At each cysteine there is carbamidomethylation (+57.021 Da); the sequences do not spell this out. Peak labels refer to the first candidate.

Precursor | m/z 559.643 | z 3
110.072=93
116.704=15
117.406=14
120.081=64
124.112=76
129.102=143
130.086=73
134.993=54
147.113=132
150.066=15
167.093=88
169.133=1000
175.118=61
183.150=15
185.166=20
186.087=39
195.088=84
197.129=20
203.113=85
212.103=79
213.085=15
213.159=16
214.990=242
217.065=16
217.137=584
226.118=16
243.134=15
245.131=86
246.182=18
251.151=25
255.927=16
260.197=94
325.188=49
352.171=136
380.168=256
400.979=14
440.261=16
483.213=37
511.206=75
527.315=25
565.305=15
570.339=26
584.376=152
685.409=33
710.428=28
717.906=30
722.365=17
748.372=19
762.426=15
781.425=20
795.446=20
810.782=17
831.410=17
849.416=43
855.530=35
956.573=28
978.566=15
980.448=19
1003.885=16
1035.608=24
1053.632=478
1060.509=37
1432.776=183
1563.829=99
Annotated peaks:
- 147.11: y1
- 260.20: y2
- 584.38: y5
- 855.53: y8
- 956.57: y9
- 1053.63: y10
- 527.32: y10²⁺
- 1432.78: y14
- 1563.83: y15
- 245.13: b2
- 129.10: y1-H2O
- 130.09: y1-NH3
- 1035.61: y10-H2O
- 352.17: b7-H2O²⁺
- 217.14: a2
- 167.09: GH-CO internal
- 186.09: GQ internal
- 195.09: GH internal
- 212.10: PN internal
- 325.19: PNL internal
- 380.17: GQGH internal
- 110.07: immonium H
Best match: LMGQGHPTGLTPNLLK
Estimated confidence: very strong
Close rivals: none
PTMs: none
Theoretical neutral mass: 1675.9080 Da
Matched intensity: 56%
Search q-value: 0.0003
Protein match: RRM domain-containing protein (LOC100845610, I1I319)
Species: Brachypodium distachyon

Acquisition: Organism: Brachypodium distachyon. Recorded for this sample: material: leaf; health: healthy; extract: co-immunoprecipitation eluate, in-gel trypsin digest. The proteins underwent trypsin digestion. Mass spectrometer used: Q Exactive HF. Fragments with a clear isotope pattern were recalculated as singly charged ions.